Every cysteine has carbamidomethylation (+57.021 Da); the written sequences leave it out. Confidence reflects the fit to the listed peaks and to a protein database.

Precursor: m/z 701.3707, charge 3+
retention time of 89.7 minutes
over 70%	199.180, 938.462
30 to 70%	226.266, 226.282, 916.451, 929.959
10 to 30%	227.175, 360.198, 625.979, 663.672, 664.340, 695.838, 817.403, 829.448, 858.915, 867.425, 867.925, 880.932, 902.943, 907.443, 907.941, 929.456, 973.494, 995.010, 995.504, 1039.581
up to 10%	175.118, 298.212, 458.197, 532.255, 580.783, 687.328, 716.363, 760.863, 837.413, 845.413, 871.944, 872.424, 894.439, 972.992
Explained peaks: 938.462: y17++ | 199.180: a2+ | 929.959: y17-NH3++ | 227.175: b2+ | 1039.581: y9+ | 995.504: y18++ isotope | 929.456: y17-H2O++ | 867.925: y15++ isotope | 902.943: y16++ | 995.010: y18++ | 867.425: y15++ | 360.198: y3+ | 663.672: y18+++ | 858.915: y15-NH3++ | 829.448: y7+ | 625.979: y17+++ | 298.212: b3+ | 716.363: y6+ | 175.118: y1+ | 894.439: y16-NH3++ | 458.197: y4-NH3+
Match: IIAATIENAQPILQIDNAR, carrying a potassium ion in place of a proton (+37.956 Da) at an undetermined site
Reliability: good, 90%
From protein: Keratin, type I cytoskeletal 16 (KRT16, P08779)
Taxon: Homo sapiens
Precursor neutral mass: 2101.090 Da

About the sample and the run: Species listed for the study: Synechocystis sp. PCC 6803 and Chlamydomonas reinhardtii. For digestion, trypsin was used. Which fragmentation method? HCD.